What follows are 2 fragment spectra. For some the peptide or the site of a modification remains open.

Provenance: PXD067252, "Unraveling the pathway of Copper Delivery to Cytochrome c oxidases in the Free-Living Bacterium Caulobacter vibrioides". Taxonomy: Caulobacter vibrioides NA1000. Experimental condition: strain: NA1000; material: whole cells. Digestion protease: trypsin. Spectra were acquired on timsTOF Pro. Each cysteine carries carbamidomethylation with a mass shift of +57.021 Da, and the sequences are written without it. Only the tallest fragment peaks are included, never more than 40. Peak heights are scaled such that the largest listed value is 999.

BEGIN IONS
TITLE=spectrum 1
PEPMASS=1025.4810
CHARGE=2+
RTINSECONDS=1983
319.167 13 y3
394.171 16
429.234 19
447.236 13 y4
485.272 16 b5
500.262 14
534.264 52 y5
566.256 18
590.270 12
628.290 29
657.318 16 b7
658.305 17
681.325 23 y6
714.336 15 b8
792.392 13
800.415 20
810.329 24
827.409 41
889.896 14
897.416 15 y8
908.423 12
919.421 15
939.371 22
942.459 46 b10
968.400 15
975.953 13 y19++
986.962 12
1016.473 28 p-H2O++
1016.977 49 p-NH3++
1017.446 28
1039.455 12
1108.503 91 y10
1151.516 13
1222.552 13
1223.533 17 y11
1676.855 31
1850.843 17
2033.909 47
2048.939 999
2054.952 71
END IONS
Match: VTNIGGDGLN[+0.9840]PNTDFSQGSR, favoured, 70%; else VTN[+0.9840]IGGDGLNPNTDFSQGSR, outside chance, 25%

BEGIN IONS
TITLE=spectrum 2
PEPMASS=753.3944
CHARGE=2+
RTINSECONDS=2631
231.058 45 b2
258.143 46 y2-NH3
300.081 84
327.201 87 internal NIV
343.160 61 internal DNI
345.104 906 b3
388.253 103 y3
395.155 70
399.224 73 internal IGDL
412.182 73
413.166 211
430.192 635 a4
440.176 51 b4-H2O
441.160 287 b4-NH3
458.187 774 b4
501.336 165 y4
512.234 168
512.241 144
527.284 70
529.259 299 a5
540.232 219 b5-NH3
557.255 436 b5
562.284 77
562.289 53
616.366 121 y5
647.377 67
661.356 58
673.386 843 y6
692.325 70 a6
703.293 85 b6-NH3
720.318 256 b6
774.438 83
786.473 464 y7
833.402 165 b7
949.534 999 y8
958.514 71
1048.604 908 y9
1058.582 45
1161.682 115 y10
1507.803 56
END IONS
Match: N[+0.9840]DNIVYIGDLIQK, uncertain, 55%; else NDN[+0.9840]IVYIGDLIQK, uncertain, 40%